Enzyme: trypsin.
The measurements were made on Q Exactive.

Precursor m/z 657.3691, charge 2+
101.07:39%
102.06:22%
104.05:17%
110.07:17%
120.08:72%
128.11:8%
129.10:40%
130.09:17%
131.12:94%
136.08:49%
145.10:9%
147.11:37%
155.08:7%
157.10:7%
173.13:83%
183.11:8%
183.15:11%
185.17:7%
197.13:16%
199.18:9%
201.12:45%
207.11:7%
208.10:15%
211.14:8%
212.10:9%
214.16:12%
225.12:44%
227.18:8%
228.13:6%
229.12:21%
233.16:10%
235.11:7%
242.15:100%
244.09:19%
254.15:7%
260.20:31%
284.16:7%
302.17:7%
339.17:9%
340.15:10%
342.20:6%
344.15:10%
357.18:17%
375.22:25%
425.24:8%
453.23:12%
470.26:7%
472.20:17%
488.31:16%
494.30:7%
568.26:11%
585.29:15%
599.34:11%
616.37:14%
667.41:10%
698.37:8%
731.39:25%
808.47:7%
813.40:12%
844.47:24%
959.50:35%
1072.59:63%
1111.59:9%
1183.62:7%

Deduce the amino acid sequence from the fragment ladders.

At charge 2+, a precursor m/z of 657.3691 gives a neutral mass of 1312.724 Da.

y series, C-terminal end first, starting from the mass of water plus a proton (19.018):
y1 147.11: +128.09 = K
y2 260.20: +113.09 = L/I
y3 375.22: +115.02 = D
y4 488.31: +113.09 = L/I
y5 616.37: +128.06 = Q
y6 731.39: +115.02 = D
y7 844.47: +113.08 = L/I
y8 959.50: +115.03 = D
y9 1072.59: +113.09 = L/I
Step from the last y ion to MH+: 241.14 = a gap, perhaps L/I + Q

b-ion series, N-terminus onward, starting at 1.007 (a proton):
b2 242.15: +241.14 = a gap, perhaps L/I + Q
b4 470.26: +228.11 = a gap, perhaps D + L/I, or E + V, or M + P
b6 698.37: +228.11 = a gap, perhaps D + L/I, or E + V, or M + P

Result: {241.14}LDLDQLDLK, incomplete where a mass is shown. I and L are not distinguished.

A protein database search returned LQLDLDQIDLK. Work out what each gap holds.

LQ weighs 241.143, for the gap of 241.14.
The whole peptide comes to 1312.724 Da, against 1312.724 measured.

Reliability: 99%
Annotated peaks:
Q immonium	101.07
y1-H2O	129.10
y1-NH3	130.09
y1	147.11
a2	214.16
b2-NH3	225.12
b2	242.15
y2	260.20
LDL internal	342.20
DLD internal	344.15
QLD internal	357.18
y3	375.22
b4-NH3	453.23
b4	470.26
DLDQ internal	472.20
y4	488.31
y5-NH3	599.34
y5	616.37
b6	698.37
y6	731.39
y7	844.47
y8	959.50
y9	1072.59
y10-NH3	1183.62